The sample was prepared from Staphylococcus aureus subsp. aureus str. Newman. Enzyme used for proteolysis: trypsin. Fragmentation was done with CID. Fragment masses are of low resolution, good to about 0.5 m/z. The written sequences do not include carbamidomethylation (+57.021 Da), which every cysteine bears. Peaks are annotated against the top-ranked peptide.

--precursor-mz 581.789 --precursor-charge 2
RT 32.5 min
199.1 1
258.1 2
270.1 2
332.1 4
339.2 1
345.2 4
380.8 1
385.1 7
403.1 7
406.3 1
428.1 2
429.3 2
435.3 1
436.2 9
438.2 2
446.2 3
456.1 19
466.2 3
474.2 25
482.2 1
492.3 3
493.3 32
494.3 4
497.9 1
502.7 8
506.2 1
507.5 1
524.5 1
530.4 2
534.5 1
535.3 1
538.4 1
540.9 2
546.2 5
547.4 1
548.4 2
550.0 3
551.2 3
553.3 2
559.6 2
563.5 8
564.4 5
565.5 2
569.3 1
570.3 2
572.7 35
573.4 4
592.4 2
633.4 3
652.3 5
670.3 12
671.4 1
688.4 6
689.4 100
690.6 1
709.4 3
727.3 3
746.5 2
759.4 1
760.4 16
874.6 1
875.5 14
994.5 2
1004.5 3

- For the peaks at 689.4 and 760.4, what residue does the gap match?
  Delta = 71.0; match: alanine (A) (residue mass 71.0).

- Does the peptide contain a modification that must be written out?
  Yes, the peptide has a heavy SILAC label on R12.

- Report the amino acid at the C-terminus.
  It is arginine (R).

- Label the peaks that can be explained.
  436.2 (y(4)), 493.3 (y(5)), 592.4 (y(6)), 689.4 (y(7)), 345.2 (y(7)^2), 760.4 (y(8)), 875.5 (y(9)), 438.2 (y(9)^2), 1004.5 (y(10)), 546.2 (y(11)^2), 403.1 (b(4)), 474.2 (b(5)), 670.3 (b(7)), 727.3 (b(8)), 270.1 (b(3)-H2O), 385.1 (b(4)-H2O), 456.1 (b(5)-H2O), 652.3 (b(7)-H2O), 709.4 (b(8)-H2O), 446.2 (a(5)), 572.7 (p-H2O^2), 494.3 (y(5) isotope), 690.6 (y(7) isotope)

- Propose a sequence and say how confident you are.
  ASEDAPVGPGPR[Label:13C(6)15N(4)]
Probability: 0.99

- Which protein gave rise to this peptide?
  Putative dipeptidase SAV1751 (SAV1751, Q7A2R1), residues 32 to 43.

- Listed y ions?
  y4, y5, y6, y7, y8, y9, y10 and y11.